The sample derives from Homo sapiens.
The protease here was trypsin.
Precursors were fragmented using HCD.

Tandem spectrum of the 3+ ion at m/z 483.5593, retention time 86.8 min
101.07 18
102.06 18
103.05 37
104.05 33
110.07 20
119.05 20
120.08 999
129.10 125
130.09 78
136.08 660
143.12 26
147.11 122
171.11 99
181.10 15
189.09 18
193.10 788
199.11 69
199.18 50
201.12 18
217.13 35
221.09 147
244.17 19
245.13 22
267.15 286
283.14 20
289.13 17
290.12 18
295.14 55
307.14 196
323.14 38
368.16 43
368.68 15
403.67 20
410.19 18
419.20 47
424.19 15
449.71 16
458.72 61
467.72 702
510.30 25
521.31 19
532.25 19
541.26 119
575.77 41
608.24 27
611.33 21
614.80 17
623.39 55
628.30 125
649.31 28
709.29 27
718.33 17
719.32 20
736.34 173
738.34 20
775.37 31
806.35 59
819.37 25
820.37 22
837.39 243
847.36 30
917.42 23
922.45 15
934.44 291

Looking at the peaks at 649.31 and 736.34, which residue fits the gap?
The observed gap, 87.03, agrees with the residue mass of serine (S), 87.03.

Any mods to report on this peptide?
Yes, the peptide bears carbamidomethylation on C11.

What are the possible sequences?
GYFFPTSARDC(cam)K (prob. 99%)

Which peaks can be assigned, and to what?
120.08 imm(F); 193.10 a(2)+; 467.72 y(8)++; 136.08 imm(Y); 934.44 y(8)+; 267.15 internal-FF-CO; 837.39 y(7)+; 307.14 y(2)+; 736.34 y(6)+; 221.09 b(2)+; 628.30 internal-PTSARD; 129.10 y(1)-H2O+; 147.11 y(1)+; 541.26 y(9)++; 171.11 internal-PT-CO; 130.09 y(1)-NH3+; 199.11 internal-PT; 458.72 y(8)-H2O++; 295.14 internal-FF; 419.20 y(7)++; 368.16 b(3)+; 217.13 internal-FP-CO; 649.31 y(5)+; 819.37 y(7)-H2O+; 917.42 y(8)-NH3+; 245.13 internal-FP; 820.37 y(7)-NH3+; 719.32 y(6)-NH3+; 532.25 y(9)-H2O++; 290.12 y(2)-NH3+; 410.19 y(7)-H2O++; 189.09 internal-TS; 718.33 y(6)-H2O+; 614.80 y(10)++; 289.13 y(2)-H2O+; 368.68 y(6)++; 181.10 internal-PT-H2O